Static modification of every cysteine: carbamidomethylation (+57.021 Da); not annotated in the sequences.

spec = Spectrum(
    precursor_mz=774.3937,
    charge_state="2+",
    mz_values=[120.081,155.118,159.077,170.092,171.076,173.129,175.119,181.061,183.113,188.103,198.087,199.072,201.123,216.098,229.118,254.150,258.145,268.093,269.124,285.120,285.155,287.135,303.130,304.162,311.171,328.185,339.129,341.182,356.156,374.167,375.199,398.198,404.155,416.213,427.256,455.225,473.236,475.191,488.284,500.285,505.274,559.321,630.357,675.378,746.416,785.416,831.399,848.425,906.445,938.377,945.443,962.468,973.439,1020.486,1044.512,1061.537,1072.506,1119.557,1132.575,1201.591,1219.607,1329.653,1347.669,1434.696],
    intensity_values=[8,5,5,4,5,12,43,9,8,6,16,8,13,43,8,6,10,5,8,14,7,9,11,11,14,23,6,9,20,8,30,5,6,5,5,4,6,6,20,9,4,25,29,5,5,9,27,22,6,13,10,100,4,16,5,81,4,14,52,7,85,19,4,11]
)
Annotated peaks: y8 (962.468), y11 (1219.607), y9 (1061.537), y10 (1132.575), SQ internal (216.098), y1 (175.119), y3 (375.199), y6 (630.357), y7-NH3 (831.399), y5 (559.321), y7 (848.425), y4 (488.284), y12-H2O (1329.653), SQ-H2O internal (198.087), b3-H2O (311.171), SQS-H2O internal (285.120), b2 (201.123), a2 (173.129), y2 (304.162), SQS internal (303.130), y13 (1434.696), y8-NH3 (945.443), SAV internal (258.145), y2-NH3 (287.135), SQSA internal (374.167), b2-H2O (183.113), AVN internal (285.155), y11-H2O (1201.591), SQ-CO internal (188.103), NW[+31.9898]AA internal (475.191), NW[+31.9898]A internal (404.155), b4 (416.213), y9-NH3 (1044.512), SA internal (159.077), y12 (1347.669)
Proposed sequence: ISQSAVNW[+31.9898]AALAER
Conf.: 0.90
Runners-up: none in contention
Molecular formula: C66H106N20O23
Calculated monoisotopic mass: 1546.7740 Da
Share of listed intensity explained: 77%
Bonds covered: 13 of 13
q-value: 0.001
Protein: ATP synthase subunit d, mitochondrial (LOC118272318, A0A2H1W3Y3)
Protein positions: 5-18
Measured neutral mass: 1546.773 Da
Order taken from the database: none

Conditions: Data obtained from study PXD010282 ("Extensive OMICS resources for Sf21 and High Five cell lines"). The study covers Spodoptera frugiperda and Trichoplusia ni. Sample conditions: strain: Sf21; material: cells; extract: tryptic peptides, high pH reversed-phase prefractionated; method: MaxQuant Andromeda peak list, HCD FTMS. Enzyme used for proteolysis: trypsin. Multiply charged fragments may be listed at their singly charged m/z, since the data were charge-deconvoluted.